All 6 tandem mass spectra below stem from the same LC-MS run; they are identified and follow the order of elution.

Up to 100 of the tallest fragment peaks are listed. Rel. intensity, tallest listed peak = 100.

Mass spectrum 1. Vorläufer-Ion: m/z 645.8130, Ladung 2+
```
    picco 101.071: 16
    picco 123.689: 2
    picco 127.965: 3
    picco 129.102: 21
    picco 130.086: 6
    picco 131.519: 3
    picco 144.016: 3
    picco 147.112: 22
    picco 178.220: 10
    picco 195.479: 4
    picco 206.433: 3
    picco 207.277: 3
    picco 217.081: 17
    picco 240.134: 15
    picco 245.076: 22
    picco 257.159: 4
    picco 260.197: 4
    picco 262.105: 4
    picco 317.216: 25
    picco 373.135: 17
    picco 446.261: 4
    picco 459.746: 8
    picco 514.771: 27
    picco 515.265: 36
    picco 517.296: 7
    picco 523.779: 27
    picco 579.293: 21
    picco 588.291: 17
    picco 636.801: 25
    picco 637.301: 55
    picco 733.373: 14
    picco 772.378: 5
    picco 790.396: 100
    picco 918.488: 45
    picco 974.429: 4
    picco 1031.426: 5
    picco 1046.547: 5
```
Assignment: DEQKGSEAEGLK
Conf.: 99%
Fragment matches: 101.071 (imm Q); 129.102 (y1-H2O); 130.086 (y1-NH3); 147.112 (y1); 217.081 (a2); 245.076 (b2); 257.159 (int. QK); 260.197 (y2); 317.216 (y3); 373.135 (b3); 446.261 (y4); 459.746 (y9++); 514.771 (y10-H2O++); 515.265 (y10-NH3++); 517.296 (y5); 523.779 (y10++); 579.293 (y11-H2O++); 588.291 (y11++); 636.801 (precursor-H2O++); 637.301 (precursor-NH3++); 733.373 (y7); 772.378 (y8-H2O); 790.396 (y8); 918.488 (y9); 1031.426 (b10); 1046.547 (y10)

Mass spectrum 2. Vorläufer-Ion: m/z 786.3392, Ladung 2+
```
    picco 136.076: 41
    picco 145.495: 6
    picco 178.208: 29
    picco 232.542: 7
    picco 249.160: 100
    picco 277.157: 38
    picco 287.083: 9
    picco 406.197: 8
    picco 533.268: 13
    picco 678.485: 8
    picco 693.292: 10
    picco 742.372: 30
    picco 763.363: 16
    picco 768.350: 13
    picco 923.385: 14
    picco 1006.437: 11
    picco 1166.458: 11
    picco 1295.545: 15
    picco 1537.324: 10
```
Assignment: LYEC[Carbamidomethyl]NETEKTGNN
Conf.: 90%
Fragment matches: 136.076 (imm Y); 249.160 (a2); 277.157 (b2); 406.197 (b3); 533.268 (y5); 763.363 (y7); 1006.437 (y9); 1166.458 (y10); 1295.545 (y11)

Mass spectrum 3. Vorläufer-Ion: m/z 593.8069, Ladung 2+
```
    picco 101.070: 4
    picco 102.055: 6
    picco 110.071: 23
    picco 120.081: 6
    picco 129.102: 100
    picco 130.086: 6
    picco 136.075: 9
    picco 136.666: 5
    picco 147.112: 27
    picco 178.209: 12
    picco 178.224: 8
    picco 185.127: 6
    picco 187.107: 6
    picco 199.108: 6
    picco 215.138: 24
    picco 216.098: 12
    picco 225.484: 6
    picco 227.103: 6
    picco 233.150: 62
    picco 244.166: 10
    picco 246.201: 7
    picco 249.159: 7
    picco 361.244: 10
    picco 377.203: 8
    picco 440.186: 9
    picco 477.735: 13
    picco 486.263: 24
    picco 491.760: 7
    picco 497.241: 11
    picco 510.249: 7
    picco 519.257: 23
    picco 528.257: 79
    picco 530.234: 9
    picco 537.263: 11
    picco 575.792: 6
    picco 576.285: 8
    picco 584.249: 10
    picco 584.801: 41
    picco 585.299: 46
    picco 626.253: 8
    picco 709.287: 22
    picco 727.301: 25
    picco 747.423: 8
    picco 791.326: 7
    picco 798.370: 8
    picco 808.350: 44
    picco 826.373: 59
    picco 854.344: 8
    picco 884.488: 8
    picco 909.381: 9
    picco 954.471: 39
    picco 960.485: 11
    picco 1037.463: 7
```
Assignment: TNSHGETVKTL
Conf.: 99%
Fragment matches: 102.055 (imm E); 110.071 (imm H); 215.138 (y2-H2O); 216.098 (b2); 233.150 (y2); 361.244 (y3); 440.186 (b4); 477.735 (b9++); 486.263 (y9++); 519.257 (b10-H2O++); 528.257 (b10++); 584.801 (precursor-H2O++); 585.299 (precursor-NH3++); 626.253 (b6); 709.287 (b7-H2O); 727.301 (b7); 747.423 (y7); 798.370 (a8); 808.350 (b8-H2O); 826.373 (b8); 884.488 (y8); 954.471 (b9)

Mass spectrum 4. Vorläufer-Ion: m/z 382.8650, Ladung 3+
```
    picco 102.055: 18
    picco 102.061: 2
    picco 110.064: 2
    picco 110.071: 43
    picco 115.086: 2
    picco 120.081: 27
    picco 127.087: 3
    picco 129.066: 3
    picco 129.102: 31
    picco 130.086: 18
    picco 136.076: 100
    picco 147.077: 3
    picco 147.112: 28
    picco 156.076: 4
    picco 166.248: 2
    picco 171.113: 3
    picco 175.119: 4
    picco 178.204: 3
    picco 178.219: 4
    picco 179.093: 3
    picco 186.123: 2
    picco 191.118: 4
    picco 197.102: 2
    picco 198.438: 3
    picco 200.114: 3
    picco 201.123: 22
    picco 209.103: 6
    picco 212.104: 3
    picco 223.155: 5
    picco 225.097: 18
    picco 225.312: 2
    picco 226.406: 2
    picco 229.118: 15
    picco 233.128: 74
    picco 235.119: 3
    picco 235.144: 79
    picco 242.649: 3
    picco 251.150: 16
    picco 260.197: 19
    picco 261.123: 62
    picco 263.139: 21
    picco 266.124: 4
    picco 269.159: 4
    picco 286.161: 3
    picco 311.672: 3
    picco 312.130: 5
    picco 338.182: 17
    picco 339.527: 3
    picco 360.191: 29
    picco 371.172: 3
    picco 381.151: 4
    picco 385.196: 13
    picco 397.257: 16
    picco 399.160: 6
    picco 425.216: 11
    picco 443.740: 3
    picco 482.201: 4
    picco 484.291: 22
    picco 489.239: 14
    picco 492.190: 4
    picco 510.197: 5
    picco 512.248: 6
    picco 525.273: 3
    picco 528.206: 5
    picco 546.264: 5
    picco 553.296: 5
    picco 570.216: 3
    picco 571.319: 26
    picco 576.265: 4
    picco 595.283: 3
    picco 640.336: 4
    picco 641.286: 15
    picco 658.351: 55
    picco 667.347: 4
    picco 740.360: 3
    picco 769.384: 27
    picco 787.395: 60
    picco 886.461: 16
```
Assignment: PYVESSSHLK
Conf.: 99%
Fragment matches: 102.055 (imm E); 110.071 (imm H); 129.102 (y1-H2O); 130.086 (y1-NH3); 136.076 (imm Y); 147.112 (y1); 197.102 (int. SH-CO); 201.123 (int. VE-CO); 223.155 (int. HL-CO); 225.097 (int. SH); 229.118 (int. VE); 233.128 (a2); 242.649 (y4++); 251.150 (int. HL); 260.197 (y2); 261.123 (b2); 263.139 (y7+++); 286.161 (y5++); 312.130 (int. SSH); 338.182 (int. SHL); 360.191 (b3); 385.196 (y7-H2O++); 397.257 (y3); 399.160 (int. SSSH); 425.216 (int. SSHL); 443.740 (y8++); 484.291 (y4); 489.239 (b4); 525.273 (y9++); 571.319 (y5); 576.265 (b5); 640.336 (y6-H2O); 658.351 (y6); 769.384 (y7-H2O); 787.395 (y7); 886.461 (y8)

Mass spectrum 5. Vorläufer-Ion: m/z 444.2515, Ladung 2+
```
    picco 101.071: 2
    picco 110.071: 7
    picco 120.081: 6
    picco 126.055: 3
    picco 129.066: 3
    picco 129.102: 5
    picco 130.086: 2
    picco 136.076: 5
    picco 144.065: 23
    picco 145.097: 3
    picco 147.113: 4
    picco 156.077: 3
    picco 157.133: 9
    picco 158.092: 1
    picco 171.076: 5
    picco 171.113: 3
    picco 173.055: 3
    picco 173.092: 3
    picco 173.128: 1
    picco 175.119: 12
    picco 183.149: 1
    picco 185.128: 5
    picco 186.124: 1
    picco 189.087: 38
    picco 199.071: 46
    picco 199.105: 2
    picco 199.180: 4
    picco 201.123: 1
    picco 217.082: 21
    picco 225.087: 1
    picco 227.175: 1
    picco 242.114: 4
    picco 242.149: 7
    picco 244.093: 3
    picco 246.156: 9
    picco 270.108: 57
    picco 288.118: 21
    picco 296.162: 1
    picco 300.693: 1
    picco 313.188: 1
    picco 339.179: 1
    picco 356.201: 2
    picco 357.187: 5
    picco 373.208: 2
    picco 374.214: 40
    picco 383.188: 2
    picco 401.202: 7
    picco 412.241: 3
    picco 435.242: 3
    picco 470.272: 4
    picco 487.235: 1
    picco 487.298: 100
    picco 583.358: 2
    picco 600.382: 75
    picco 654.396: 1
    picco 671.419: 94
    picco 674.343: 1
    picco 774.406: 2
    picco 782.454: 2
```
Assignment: DTALLQAR
Conf.: 99%
Fragment matches: 101.071 (imm Q); 145.097 (int. TA-CO); 157.133 (int. AL-CO); 158.092 (y1-NH3); 173.092 (int. TA); 175.119 (y1); 185.128 (int. AL); 189.087 (a2); 199.071 (b2-H2O); 199.180 (int. LL-CO); 217.082 (b2); 227.175 (int. LL); 242.149 (int. LQ); 246.156 (y2); 270.108 (b3-H2O); 288.118 (b3); 300.693 (y5++); 313.188 (int. LQA); 356.201 (y3-H2O); 357.187 (y3-NH3); 373.208 (a4); 374.214 (y3); 383.188 (b4-H2O); 401.202 (b4); 435.242 (precursor-H2O++); 470.272 (y4-NH3); 487.298 (y4); 583.358 (y5-NH3); 600.382 (y5); 654.396 (y6-NH3); 671.419 (y6)

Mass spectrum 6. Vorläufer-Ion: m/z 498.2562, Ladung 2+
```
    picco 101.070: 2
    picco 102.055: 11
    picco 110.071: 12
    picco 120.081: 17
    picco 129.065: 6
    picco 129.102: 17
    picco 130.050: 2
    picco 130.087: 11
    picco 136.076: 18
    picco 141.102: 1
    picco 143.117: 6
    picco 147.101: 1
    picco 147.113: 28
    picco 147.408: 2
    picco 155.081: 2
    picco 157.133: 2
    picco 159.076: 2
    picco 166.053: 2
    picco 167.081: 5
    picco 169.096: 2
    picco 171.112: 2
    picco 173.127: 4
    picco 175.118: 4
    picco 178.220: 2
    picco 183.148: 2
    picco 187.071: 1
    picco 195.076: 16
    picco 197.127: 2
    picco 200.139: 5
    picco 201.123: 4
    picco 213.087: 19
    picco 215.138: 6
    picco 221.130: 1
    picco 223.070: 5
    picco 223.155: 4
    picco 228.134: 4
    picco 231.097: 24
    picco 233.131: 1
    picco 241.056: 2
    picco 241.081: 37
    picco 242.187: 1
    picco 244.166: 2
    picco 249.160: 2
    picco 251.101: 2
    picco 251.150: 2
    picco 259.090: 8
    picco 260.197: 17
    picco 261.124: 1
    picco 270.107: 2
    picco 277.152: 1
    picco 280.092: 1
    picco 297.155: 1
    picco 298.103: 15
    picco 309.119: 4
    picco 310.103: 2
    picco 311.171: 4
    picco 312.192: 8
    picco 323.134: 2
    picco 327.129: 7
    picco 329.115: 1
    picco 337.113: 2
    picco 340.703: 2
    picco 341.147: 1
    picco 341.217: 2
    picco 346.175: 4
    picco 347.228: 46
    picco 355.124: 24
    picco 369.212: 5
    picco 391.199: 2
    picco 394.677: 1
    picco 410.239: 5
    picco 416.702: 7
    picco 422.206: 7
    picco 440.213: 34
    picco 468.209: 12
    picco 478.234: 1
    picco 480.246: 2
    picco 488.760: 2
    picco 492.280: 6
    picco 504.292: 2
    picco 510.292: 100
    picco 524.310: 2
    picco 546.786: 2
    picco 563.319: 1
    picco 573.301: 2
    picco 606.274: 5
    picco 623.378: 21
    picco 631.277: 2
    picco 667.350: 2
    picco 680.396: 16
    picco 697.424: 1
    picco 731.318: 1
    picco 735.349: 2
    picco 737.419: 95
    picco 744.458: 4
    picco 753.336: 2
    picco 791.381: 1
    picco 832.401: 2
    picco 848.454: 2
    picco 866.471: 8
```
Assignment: EEGGIYSLK
Conf.: 99%
Fragment matches: 102.055 (a1); 129.102 (y1-H2O); 130.087 (y1-NH3); 136.076 (imm Y); 143.117 (int. GI-CO); 147.113 (y1); 159.076 (int. EG-CO); 171.112 (int. GI); 173.127 (int. SL-CO); 187.071 (int. EG); 201.123 (int. SL); 228.134 (int. GGI); 231.097 (a2); 241.081 (b2-H2O); 242.187 (y2-H2O); 249.160 (int. IY-CO); 251.101 (int. YS); 259.090 (b2); 260.197 (y2); 277.152 (int. IY); 298.103 (b3-H2O); 312.192 (y5++); 340.703 (y6++); 347.228 (y3); 355.124 (b4-H2O); 369.212 (y7++); 391.199 (int. GGIY); 468.209 (b5-H2O); 492.280 (y4-H2O); 510.292 (y4); 623.378 (y5); 631.277 (b6-H2O); 680.396 (y6); 737.419 (y7); 848.454 (y8-H2O); 866.471 (y8)

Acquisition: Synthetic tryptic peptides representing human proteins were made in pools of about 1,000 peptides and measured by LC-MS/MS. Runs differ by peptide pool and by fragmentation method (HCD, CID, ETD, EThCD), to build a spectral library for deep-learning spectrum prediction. Sample details: run type: standard; material: synthetic tryptic peptide pool. Tandem mass spectra were obtained on Orbitrap Fusion ETD by means of HCD fragmentation. No biological sample was used; the peptides were synthesised.